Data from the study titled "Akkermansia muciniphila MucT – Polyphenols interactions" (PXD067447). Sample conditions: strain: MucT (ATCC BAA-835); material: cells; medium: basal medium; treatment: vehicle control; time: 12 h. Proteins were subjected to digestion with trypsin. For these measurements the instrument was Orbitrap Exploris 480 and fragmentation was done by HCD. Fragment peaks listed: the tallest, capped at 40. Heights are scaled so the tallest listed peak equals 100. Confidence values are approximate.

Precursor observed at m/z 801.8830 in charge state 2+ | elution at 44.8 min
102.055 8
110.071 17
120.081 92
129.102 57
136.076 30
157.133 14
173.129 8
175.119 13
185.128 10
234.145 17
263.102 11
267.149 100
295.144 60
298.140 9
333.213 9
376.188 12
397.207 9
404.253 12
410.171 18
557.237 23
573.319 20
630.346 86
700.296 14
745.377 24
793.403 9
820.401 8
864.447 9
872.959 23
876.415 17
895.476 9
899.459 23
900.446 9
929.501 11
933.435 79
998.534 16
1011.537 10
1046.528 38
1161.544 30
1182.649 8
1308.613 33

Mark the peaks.
102.055 [immonium E], 120.081 [immonium F], 129.102 [y1-18], 234.145 [y2], 263.102 [int FD], 267.149 [a2], 295.144 [b2], 298.140 [int PEA], 333.213 [y3], 376.188 [int FDL], 397.207 [int PEAV], 404.253 [y4], 410.171 [int FFD], 557.237 [b4], 630.346 [y6], 745.377 [y7], 876.415 [y8], 933.435 [y9], 1046.528 [y10], 1161.544 [y11], 1308.613 [y12]

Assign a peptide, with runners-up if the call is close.
FFFDLGMDPEAVSK (prob. 99%)

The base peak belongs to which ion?
m/z 267.149 is identified as a2, representing the first 2 residues (FF), charge 1+, minus CO.

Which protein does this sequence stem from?
Glutamate--tRNA ligase (gltX, B2UN91), residues 336 to 349.